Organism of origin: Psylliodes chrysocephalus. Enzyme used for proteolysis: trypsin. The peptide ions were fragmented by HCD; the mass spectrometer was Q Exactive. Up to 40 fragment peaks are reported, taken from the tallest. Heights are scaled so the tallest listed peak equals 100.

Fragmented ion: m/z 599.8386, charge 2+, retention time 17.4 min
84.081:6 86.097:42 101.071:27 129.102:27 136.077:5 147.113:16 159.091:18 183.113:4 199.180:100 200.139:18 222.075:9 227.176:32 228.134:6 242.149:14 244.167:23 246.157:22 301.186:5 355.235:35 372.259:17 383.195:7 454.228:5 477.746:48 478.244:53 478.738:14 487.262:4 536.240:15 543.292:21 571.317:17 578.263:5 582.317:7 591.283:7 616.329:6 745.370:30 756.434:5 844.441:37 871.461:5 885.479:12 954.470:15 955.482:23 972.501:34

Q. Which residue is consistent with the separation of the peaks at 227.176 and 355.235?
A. The spacing of 128.059 matches glutamine (Q), whose residue mass is 128.059.

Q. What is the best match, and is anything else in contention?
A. LIQVEEDKPK (prob. 99%)

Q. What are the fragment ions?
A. 84.081: Imm-K-NH3 | 86.097: Imm-L/I | 101.071: Imm-Q | 129.102: y1-H2O | 147.113: y1 | 199.180: a2 | 200.139: internal-QV-CO | 227.176: b2 | 228.134: internal-QV | 242.149: internal-IQ | 244.167: y2 | 355.235: b3 | 372.259: y3 | 477.746: y8-H2O(2+) | 478.244: y8-NH3(2+) | 543.292: y9(2+) | 616.329: y5 | 745.370: y6 | 844.441: y7 | 955.482: y8-NH3 | 972.501: y8